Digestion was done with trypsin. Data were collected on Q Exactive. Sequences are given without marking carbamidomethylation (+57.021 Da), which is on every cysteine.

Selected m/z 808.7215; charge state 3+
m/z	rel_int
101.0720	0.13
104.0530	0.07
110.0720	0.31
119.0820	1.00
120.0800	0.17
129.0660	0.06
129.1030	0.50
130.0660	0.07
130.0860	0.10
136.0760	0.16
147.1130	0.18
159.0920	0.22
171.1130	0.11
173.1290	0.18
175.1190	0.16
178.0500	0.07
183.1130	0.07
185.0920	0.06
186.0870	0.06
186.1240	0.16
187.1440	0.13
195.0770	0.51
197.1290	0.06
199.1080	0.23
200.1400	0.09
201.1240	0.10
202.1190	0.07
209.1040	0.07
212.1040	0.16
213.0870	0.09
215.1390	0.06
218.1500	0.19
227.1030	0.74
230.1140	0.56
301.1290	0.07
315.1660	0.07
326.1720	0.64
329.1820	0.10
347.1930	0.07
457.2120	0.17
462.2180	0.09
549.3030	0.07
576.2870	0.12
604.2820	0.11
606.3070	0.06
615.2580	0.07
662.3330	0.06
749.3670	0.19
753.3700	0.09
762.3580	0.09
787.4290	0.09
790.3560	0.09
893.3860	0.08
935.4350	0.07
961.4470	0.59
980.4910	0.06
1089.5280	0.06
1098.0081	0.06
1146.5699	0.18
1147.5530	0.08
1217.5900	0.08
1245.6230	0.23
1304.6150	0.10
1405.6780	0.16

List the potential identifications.
TQPEVMFWTSAGKPDSSLDEAK - confident, 99%

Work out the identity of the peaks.
326.17 is PEV internal; 961.45 is y9; 230.11 is b2; 129.10 is y1-H2O; 159.09 is immonium W; 218.15 is y2; 749.37 is y7; 147.11 is y1; 1146.57 is y11; 120.08 is immonium F; 457.21 is PEVM internal; 212.10 is b2-H2O; 1405.68 is y14; 101.07 is immonium Q; 604.28 is PEVMF internal; 329.18 is y3-H2O; 130.09 is y1-NH3; 1304.62 is y13; 201.12 is y2-NH3; 200.14 is y2-H2O; 790.36 is PEVMFW internal; 213.09 is b2-NH3; 462.22 is y4; 1217.59 is y12; 615.26 is PDSSLD internal; 202.12 is a2; 347.19 is y3; 104.05 is immonium M; 935.44 is y17++; 1098.01 is y20++; 1089.53 is y10; 662.33 is y6

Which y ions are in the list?
y1, y2, y3, y4, y6, y7, y9, y10, y11, y12, y13, y14, y17 and y20.

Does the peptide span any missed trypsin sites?
Zero.

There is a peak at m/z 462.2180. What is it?
The peak at m/z 462.2180 is y4: the last 4 residues (DEAK), charge 1+.

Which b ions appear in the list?
b2.